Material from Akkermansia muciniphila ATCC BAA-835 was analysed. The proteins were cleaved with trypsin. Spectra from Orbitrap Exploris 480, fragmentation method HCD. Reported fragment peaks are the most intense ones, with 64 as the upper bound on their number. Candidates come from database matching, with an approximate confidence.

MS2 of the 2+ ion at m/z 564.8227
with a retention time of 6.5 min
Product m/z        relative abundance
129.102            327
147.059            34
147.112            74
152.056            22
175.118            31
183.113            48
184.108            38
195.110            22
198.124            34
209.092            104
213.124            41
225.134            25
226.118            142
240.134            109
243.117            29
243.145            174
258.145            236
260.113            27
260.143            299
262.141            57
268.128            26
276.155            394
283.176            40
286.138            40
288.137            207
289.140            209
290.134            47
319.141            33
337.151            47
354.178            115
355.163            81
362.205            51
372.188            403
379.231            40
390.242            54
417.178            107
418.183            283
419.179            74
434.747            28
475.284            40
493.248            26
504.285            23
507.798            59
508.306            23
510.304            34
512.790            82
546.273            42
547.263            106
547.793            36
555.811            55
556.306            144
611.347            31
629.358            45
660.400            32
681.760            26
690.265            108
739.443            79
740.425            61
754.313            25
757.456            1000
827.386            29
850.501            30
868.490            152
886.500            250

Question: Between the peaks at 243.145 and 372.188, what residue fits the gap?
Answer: It works out to 129.043, which fits glutamate (E) (residue mass 129.043).

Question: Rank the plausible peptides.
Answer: NKEPGKINTK, probability 99%

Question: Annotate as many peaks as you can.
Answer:
m/z 129.102: y1-H2O
m/z 147.112: y1
m/z 225.134: b2-H2O
m/z 226.118: b2-NH3
m/z 240.134: int(KE-H2O)
m/z 243.145: b2
m/z 258.145: int(KE)
m/z 283.176: int(PGK)
m/z 354.178: b3-H2O
m/z 355.163: b3-NH3
m/z 362.205: y3
m/z 372.188: b3
m/z 379.231: y7²⁺
m/z 434.747: y8-H2O²⁺
m/z 475.284: y4
m/z 507.798: y9²⁺
m/z 510.304: int(PGKIN)
m/z 555.811: parent-H2O²⁺
m/z 556.306: parent-NH3²⁺
m/z 611.347: int(PGKINT)
m/z 660.400: y6
m/z 739.443: y7-H2O
m/z 740.425: y7-NH3
m/z 757.456: y7
m/z 868.490: y8-H2O
m/z 886.500: y8

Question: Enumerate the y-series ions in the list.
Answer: y1, y3, y4, y6, y7, y8 and y9.

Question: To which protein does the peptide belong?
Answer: Beta-galactosidase (Amuc_0771, B2UQ71), residues 628 to 637.